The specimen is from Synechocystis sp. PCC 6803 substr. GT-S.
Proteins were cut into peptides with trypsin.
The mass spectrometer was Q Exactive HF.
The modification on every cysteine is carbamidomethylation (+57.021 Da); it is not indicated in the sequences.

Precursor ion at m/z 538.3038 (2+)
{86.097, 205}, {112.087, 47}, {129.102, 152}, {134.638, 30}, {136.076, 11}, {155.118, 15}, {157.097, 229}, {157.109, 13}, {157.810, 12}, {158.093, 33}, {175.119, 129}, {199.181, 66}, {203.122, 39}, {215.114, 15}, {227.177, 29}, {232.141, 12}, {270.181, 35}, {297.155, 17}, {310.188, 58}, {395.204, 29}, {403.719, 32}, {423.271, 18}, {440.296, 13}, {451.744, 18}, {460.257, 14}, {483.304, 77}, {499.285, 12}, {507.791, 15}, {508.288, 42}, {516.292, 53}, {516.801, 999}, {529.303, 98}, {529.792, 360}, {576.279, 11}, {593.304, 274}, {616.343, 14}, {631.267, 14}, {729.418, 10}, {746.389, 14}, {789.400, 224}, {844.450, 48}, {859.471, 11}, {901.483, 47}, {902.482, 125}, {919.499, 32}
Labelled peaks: y1 +R (175.12) | y2 +G (232.14) | y3 +Y (395.20) | y5 +PT (593.30) | y5²⁺ (297.16) | y7²⁺ +GR (403.72) | y8 +L (919.50) | y8²⁺ (460.26) | b1 +[Carbamyl]-L (157.10) | b2 +L (270.18) | b4 +GR (483.30) | b8 (901.48) | y1-H2O (157.11) | y1-NH3 (158.09) | y2-NH3 (215.11) | y5-NH3 (576.28) | y7-NH3 (789.40) | y8-NH3 (902.48) | y8-NH3²⁺ (451.74) | a1 (129.10) | prec-H2O²⁺ (529.30) | prec-NH3²⁺ (529.79) | immonium L/I (86.10) | immonium R-NH3 (112.09) | immonium Y (136.08)
Candidate: [Carbamyl]-LLGRPTYGR - 0.90
Modifications: carbamylation on the N-terminus; Molecular formula: C47H78N16O13; Share of listed intensity explained: 60%; Cleavages seen: 6 of 8; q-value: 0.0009; Protein's organism: Synechocystis sp.; Observed mass: 1074.593 Da